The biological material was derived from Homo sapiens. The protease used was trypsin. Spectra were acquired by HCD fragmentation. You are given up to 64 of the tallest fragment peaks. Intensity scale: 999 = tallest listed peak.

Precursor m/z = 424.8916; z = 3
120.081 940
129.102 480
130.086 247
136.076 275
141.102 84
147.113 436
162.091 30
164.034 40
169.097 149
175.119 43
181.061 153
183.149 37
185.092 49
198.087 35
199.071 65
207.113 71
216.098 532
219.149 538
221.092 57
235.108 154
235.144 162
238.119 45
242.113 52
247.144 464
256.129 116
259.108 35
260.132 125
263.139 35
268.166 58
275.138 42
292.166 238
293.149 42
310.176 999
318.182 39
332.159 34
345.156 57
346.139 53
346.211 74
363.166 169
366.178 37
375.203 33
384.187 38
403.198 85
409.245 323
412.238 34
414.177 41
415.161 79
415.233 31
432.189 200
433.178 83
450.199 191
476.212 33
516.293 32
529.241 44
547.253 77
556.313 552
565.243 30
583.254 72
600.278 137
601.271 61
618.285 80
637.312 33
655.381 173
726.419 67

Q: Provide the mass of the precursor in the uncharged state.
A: First m/z − 1.00728, then × 3: 1271.653 Da.

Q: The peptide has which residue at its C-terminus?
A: The residue is lysine (K).

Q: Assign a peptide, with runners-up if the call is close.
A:
1. SQFSPAVFVYK - 99%

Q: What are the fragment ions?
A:
- y2, 310.176
- Imm-F, 120.081
- y4, 556.313
- int VF-CO, 219.149
- b2, 216.098
- y1-H2O, 129.102
- int VF, 247.144
- y1, 147.113
- y3, 409.245
- Imm-Y, 136.076
- y1-NH3, 130.086
- y2-H2O, 292.166
- b4-H2O, 432.189
- b4, 450.199
- y5, 655.381
- b3, 363.166
- int VY-CO, 235.144
- int FS, 235.108
- int PA, 169.097
- b6-H2O, 600.278
- int SPA, 256.129
- int FSPA, 403.198
- int PA-CO, 141.102
- b6, 618.285
- b5, 547.253
- int VFV, 346.211
- int FS-CO, 207.113
- y6, 726.419
- b2-NH3, 199.071
- int PAV, 268.166
- b3-H2O, 345.156
- b3-NH3, 346.139
- int SP, 185.092
- int SPA-H2O, 238.119
- b5-H2O, 529.241
- y2-NH3, 293.149
- int AVF, 318.182
- int VY, 263.139
- b2-H2O, 198.087
- y7 2+, 412.238
- int FSP, 332.159
- int PAVF, 415.233

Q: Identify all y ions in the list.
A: y1, y2, y3, y4, y5, y6 and y7.

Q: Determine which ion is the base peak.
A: m/z 310.176 corresponds to y2, i.e. the last 2 residues (YK), charge 1+.

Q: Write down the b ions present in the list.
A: b2, b3, b4, b5 and b6.